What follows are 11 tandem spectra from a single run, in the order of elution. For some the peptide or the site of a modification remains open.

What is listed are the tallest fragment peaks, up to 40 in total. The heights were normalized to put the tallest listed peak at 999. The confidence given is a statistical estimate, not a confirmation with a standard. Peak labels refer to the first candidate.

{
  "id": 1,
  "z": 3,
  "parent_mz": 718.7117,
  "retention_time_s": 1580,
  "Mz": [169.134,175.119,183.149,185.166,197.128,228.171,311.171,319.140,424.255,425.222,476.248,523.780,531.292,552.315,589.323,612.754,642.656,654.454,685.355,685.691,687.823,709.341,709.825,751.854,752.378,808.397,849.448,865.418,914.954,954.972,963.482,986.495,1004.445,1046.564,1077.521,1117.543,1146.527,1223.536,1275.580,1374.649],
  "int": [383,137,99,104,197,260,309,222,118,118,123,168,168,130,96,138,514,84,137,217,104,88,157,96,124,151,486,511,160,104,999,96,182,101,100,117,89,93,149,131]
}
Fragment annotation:
- y4, 476.248
- y5 +L, 589.323
- y7 +PY, 849.448
- y7^2+, 425.222
- y8 +H, 986.495
- y9 +C[Carbamidomethyl], 1146.527
- y10 +E, 1275.580
- y11 +V, 1374.649
- y11^2+, 687.823
- y12^2+ +Q, 751.854
- y13^2+ +L, 808.397
- y14^2+ +N, 865.418
- y15^2+ +V, 914.954
- y16^2+ +P, 963.482
- y16^3+, 642.656
- y17^3+ +K, 685.355
- b2 +VK, 228.171
- y16-17^2+, 954.972
- int PV-28, 169.134
- int PV, 197.128
- int PVN, 311.171
- int PVNL, 424.255
- int PVNLQ, 552.315
- y17^3+ isotope, 685.691
ID: VKPVNLQVEC[Carbamidomethyl]HPYLNQSK picked at isotope +1
ID confidence: near certain
Lower-ranked matches: -
Protein: NADP-dependent oxidoreductase domain-containing protein (PSYICH_LOCUS5853, A0A9P0GD85)

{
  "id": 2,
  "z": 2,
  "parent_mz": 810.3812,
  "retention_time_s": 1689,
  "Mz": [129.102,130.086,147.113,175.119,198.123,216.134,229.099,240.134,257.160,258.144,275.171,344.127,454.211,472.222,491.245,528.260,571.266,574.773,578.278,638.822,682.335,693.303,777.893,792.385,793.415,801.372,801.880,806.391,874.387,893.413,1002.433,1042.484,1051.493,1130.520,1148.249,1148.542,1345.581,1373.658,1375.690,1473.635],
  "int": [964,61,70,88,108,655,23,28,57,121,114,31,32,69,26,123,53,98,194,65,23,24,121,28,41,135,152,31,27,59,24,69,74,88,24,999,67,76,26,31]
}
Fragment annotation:
- y1 +K, 147.113
- y2 +Q, 275.171
- y4 +SE, 491.245
- y5 +S, 578.278
- y6 +D, 693.303
- y7 +L, 806.391
- y8 +S, 893.413
- y10 +GT, 1051.493
- y11 +P, 1148.542
- y11^2+, 574.773
- y12^2+ +K, 638.822
- y13^2+ +S, 682.335
- b3 +C[Pyro-carbamidomethyl]IS, 344.127
- b4 +K, 472.222
- b10, 1042.484
- b13 +SSE, 1345.581
- b14 +Q, 1473.635
- y1-18, 129.102
- y1-17, 130.086
- y2-18, 257.160
- y2-17, 258.144
- y11-18, 1130.520
- b4-18, 454.211
- a2, 229.099
- parent-18^2+, 801.372
- int SK-18, 198.123
- int SK, 216.134
- parent-18^2+ isotope, 801.880
ID: C[Pyro-carbamidomethyl]ISKPGTSLDSSEQK
ID confidence: likely
Lower-ranked matches: -

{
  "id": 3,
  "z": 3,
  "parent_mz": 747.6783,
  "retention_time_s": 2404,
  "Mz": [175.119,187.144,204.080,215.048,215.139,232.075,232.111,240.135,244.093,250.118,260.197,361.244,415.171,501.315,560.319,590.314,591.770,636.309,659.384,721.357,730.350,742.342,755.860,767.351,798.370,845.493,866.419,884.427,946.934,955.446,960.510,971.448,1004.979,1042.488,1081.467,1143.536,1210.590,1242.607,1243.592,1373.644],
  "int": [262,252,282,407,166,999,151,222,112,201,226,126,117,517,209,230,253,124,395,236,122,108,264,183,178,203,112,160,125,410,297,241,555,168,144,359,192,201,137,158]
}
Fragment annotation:
- y2 +IK, 260.197
- y5 +SNE, 590.314
- y6 +M, 721.357
- y7 +Y, 884.427
- y8 +S, 971.448
- y9 +A, 1042.488
- y10 +T, 1143.536
- y11 +V, 1242.607
- y12 +M, 1373.644
- y13^2+ +H, 755.860
- y17^2+, 955.446
- y18^2+ +V, 1004.979
- b2 +AC[Carbamidomethyl], 232.075
- y17-17^2+, 946.934
- a2, 204.080
- int NE, 244.093
ID: AC[Carbamidomethyl]VNEGVHMVTASYMSNEIK picked at isotope +1
ID confidence: near certain
Lower-ranked matches: -
Protein: Saccharopine dehydrogenase (NAD(+), L-glutamate-forming) (PSYICH_LOCUS3870, A0A9P0CQT4)

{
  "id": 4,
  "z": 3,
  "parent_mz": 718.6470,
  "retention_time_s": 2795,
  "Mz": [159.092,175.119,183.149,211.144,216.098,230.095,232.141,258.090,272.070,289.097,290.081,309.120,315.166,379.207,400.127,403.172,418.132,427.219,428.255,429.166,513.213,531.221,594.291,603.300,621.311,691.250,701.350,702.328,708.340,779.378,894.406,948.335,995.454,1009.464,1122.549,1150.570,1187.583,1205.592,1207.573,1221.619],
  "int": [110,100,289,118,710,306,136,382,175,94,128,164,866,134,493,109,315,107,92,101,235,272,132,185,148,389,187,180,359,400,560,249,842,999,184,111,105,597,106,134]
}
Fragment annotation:
- y1 +R, 175.119
- y2 +G, 232.141
- y3 +F, 379.207
- y5 +NQ, 621.311
- y6 +S, 708.340
- y7 +A, 779.378
- y8 +D, 894.406
- y9 +T, 995.454
- y11 +PL, 1205.592
- y11^2+, 603.300
- b2 +EC[Carbamidomethyl], 290.081
- b4 +QI, 531.221
- b5 +C[Carbamidomethyl], 691.250
- b7 +PC[Carbamidomethyl], 948.335
- y11-18, 1187.583
- y11-18^2+, 594.291
- b2-18, 272.070
- b3-18, 400.127
- b4-18, 513.213
- int PL-28, 183.149
- int PL, 211.144
- int C[Carbamidomethyl]P-28, 230.095
- int C[Carbamidomethyl]P, 258.090
- int C[Carbamidomethyl]Q, 289.097
- int PLTD, 427.219
ID: EC[Carbamidomethyl]QIC[Carbamidomethyl]PC[Carbamidomethyl]PLTDASNQFGR picked at isotope +1
ID confidence: near certain
Lower-ranked matches: -
Protein: Basement membrane-specific heparan sulfate proteoglycan core protein (PSYICH_LOCUS13547, A0A9P0D2X8)

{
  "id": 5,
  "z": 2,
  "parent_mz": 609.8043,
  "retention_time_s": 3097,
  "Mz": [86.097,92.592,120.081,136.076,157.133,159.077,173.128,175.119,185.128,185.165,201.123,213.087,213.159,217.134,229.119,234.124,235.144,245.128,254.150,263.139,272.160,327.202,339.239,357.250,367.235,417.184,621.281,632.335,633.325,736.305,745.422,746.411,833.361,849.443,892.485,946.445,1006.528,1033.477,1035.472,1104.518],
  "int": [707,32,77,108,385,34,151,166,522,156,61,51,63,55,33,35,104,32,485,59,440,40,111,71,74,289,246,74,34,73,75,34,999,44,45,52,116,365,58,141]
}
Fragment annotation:
- y1 +R, 175.119
- y4 +MWE, 621.281
- y5 +D, 736.305
- y6 +P, 833.361
- y6^2+, 417.184
- y7 +L, 946.445
- y8 +S, 1033.477
- y9 +A, 1104.518
- b2 +IA, 185.128
- b3 +S, 272.160
- b3-18, 254.150
- b4-18, 367.235
- a2, 157.133
- int AS, 159.077
- int SL-28, 173.128
- int SL, 201.123
- int PD, 213.087
- immonium L/I, 86.097
ID: IASLPDMWER picked at isotope +1
ID confidence: near certain
Lower-ranked matches: -
Protein: Aminotransferase class I/classII large domain-containing protein (PSYICH_LOCUS2442, A0A9P0G679)

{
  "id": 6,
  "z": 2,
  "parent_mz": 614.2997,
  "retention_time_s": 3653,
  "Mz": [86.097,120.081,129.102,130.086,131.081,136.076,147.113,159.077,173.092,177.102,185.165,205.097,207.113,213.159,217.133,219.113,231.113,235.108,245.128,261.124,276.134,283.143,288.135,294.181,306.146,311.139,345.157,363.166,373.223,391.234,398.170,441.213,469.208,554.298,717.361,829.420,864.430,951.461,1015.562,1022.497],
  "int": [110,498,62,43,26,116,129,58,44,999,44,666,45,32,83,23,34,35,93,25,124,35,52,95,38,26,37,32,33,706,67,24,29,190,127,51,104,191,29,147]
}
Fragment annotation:
- y1 +K, 147.113
- y2 +F, 294.181
- y3 +P, 391.234
- y4 +Y, 554.298
- y5 +Y, 717.361
- y6 +F, 864.430
- y7 +S, 951.461
- y8 +A, 1022.497
- b2 +GF, 205.097
- b3 +A, 276.134
- b4 +S, 363.166
- y1-18, 129.102
- y1-17, 130.086
- y3-18, 373.223
- b4-18, 345.157
- a2, 177.102
- int AS-28, 131.081
- int AS, 159.077
- int SF-28, 207.113
- int PF-28, 217.133
- int FA, 219.113
- int SF, 235.108
- int PF, 245.128
- int YP, 261.124
- int FY-28, 283.143
- int FAS-18, 288.135
- int FAS, 306.146
- int FY, 311.139
- int SFY, 398.170
- int ASFY, 469.208
- immonium F, 120.081
- immonium Y, 136.076
ID: GFASFYYPFK picked at isotope +1
ID confidence: near certain
Lower-ranked matches: -
Protein: Uncharacterized protein (PSYICH_LOCUS640, A0A9P0CCU9)

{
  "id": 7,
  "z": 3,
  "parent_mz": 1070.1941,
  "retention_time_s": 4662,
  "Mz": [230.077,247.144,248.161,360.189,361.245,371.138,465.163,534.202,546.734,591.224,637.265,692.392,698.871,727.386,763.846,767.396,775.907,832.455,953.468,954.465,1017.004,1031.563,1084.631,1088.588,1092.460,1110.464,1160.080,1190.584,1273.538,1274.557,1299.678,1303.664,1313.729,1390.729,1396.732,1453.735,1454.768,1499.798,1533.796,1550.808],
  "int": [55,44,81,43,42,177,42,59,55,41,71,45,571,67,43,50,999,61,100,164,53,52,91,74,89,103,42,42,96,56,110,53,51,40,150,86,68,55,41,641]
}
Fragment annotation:
- y2 +TK, 248.161
- y3 +I, 361.245
- y6 +TTE, 692.392
- y9 +PLE, 1031.563
- y10 +G, 1088.588
- y12 +PN, 1299.678
- y13 +P, 1396.732
- y13^2+, 698.871
- y14 +G, 1453.735
- y14^2+, 727.386
- y15 +P, 1550.808
- y15^2+, 775.907
- y16^2+ +L, 832.455
- b2 +ND, 230.077
- b12, 1110.464
- b13 +Y, 1273.538
- y15-17, 1533.796
- y15-17^2+, 767.396
- b12-18, 1092.460
ID: NDSGSASGSFTVYITGLPGPPNGPLETTEITK picked at isotope +1
ID confidence: very likely
Lower-ranked matches: -
Protein: non-specific serine/threonine protein kinase (PSYICH_LOCUS4557, A0A9P0CR31)

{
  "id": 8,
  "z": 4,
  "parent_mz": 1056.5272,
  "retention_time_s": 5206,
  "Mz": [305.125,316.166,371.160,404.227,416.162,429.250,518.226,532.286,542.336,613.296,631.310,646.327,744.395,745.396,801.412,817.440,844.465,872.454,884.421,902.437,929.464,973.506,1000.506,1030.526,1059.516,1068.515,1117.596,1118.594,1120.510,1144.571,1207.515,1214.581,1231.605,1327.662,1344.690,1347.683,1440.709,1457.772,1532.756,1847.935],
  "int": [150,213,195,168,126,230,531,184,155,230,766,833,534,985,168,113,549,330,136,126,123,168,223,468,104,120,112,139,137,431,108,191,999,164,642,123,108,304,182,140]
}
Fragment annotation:
- y3 +QTR, 404.227
- y4 +Q, 532.286
- y5 +N, 646.327
- y6 +V, 745.396
- y7 +V, 844.465
- y8 +E, 973.506
- y9 +G, 1030.526
- y10 +N, 1144.571
- y11 +S, 1231.605
- y12 +L, 1344.690
- y13 +L, 1457.772
- b4, 371.160
- b5 +F, 518.226
- b6 +I, 631.310
- b7 +I, 744.395
- b8 +G, 801.412
- b9 +A, 872.454
- b11 +GA, 1000.506
- b16, 1532.756
- y11-17, 1214.581
- y12-17, 1327.662
- b6-18, 613.296
- int PAF, 316.166
- int PAFI, 429.250
- int PAFII, 542.336
ID: SDPAFIIGAGAGPNTYIGVNC[Carbamidomethyl]EGIYNLLLSNGEVVNQQTR picked at isotope +1
ID confidence: likely
Lower-ranked matches: SDPAFIIGAGAGPNTYIGVN[Deamidated]C[Carbamidomethyl]EGIYNLLLSNGEVVNQQTR, long shot
Protein: DUF1907 domain-containing protein (PSYICH_LOCUS12050, A0A9P0D0Y3)

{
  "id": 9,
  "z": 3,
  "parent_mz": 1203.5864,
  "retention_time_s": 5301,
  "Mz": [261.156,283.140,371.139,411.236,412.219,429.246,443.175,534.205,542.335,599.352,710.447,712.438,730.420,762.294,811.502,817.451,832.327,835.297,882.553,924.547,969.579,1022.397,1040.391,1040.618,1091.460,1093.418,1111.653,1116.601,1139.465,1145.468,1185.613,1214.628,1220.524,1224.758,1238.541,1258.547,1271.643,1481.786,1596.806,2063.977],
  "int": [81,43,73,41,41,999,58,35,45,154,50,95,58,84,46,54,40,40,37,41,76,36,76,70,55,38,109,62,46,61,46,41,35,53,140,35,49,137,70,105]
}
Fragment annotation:
- y2 +NK, 261.156
- y4 +PA, 429.246
- y5 +I, 542.335
- y6 +G, 599.352
- y7 +L, 712.438
- y8 +V, 811.502
- y9 +A, 882.553
- y10 +S, 969.579
- y11 +A, 1040.618
- y12 +A, 1111.653
- b10, 1091.460
- b11 +F, 1238.541
- y4-18, 411.236
- y4-17, 412.219
- b11-18, 1220.524
- int PAN, 283.140
- int PTED, 443.175
ID: VVPTEDGFDMFPSSQWMDANQLAASAVLGIPANK picked at isotope +2
ID confidence: likely
Lower-ranked matches: VVPTEDGFDMFPSSQWMDAN[Deamidated]QLAASAVLGIPANK picked at isotope +1, long shot
Protein: Indole-3-acetaldehyde oxidase (PSYICH_LOCUS2280, A0A9P0CKE7)

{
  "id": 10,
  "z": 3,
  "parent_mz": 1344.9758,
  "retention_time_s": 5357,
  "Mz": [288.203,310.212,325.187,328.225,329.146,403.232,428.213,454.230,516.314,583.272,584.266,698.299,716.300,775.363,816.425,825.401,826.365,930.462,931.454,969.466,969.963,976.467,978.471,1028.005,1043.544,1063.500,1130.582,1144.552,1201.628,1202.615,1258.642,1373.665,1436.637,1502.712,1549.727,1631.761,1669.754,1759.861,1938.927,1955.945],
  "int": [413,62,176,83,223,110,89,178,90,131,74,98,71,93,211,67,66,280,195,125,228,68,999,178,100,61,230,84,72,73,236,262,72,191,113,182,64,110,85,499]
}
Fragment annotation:
- y2 +LR, 288.203
- y3 +D, 403.232
- y4 +L, 516.314
- y7 +GNE, 816.425
- y8 +N, 930.462
- y9 +I, 1043.544
- y10 +S, 1130.582
- y11 +A, 1201.628
- y12 +G, 1258.642
- y13 +N[Deamidated], 1373.665
- y14 +E, 1502.712
- y15 +E, 1631.761
- y18 +PNL, 1955.945
- y18^2+, 978.471
- y19^2+ +V, 1028.005
- b3 +LLT, 328.225
- b9, 976.467
- b10 +S, 1063.500
- b13 +VC[Carbamidomethyl]N, 1436.637
- b14 +I, 1549.727
- y18-17, 1938.927
- y18-18^2+, 969.466
- y18-17^2+, 969.963
- b3-18, 310.212
- b11-18, 1144.552
- int PNL, 325.187
- int VND, 329.146
- int VNDV, 428.213
- int PNLE, 454.230
- int PNLEE, 583.272
- int PNLEEN[Deamidated], 698.299
ID: LLTLSSDMDSVC[Carbamidomethyl]NIVNDVVPNLEEN[Deamidated]GASINGNELDLR picked at isotope +2
ID confidence: very likely
Lower-ranked matches: -
Protein: K Homology domain-containing protein (PSYICH_LOCUS11688, A0A9P0GCQ7)

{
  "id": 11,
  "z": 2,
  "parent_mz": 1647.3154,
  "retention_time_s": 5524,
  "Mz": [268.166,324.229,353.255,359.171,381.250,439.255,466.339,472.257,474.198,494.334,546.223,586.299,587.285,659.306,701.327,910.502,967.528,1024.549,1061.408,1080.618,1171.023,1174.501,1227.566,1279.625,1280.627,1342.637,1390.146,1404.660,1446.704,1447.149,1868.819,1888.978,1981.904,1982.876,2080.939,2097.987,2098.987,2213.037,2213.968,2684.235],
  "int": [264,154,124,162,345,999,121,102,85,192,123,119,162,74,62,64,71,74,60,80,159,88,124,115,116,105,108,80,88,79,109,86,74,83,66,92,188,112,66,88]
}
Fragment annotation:
- y13, 1404.660
- y19, 2097.987
- y20 +N[Deamidated], 2213.037
- y24, 2684.235
- y24^2+, 1342.637
- b3 +GLP, 268.166
- b4 +L, 381.250
- b5 +I, 494.334
- b9, 967.528
- b10 +I, 1080.618
- b17, 1888.978
- y19-17, 2080.939
- a4, 353.255
- a5, 466.339
- int LPL, 324.229
- int PNF, 359.171
- int PLID, 439.255
- int PNFI, 472.257
- int DPNF, 474.198
- int PNFIN[Deamidated], 587.285
- y19 isotope, 2098.987
ID: GLPLIDPNFIN[Deamidated]PSQMHLPSDSEIGDMEIIV picked at isotope +1
ID confidence: toss-up
Lower-ranked matches: GLPLIDPNFINPSQ[Deamidated]MHLPSDSEIGDMEIIV picked at isotope +1, long shot
Protein: NADH dehydrogenase [ubiquinone] 1 beta subcomplex subunit 11, mitochondrial (PSYICH_LOCUS2101, A0A9P0CDV6)

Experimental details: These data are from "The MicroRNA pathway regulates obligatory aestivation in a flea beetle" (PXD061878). The sample was sourced from Psylliodes chrysocephalus. Sample details: material: whole body, adult females (pool of 4). Proteins were cut into peptides with trypsin. MS/MS on Q Exactive, fragmentation by HCD.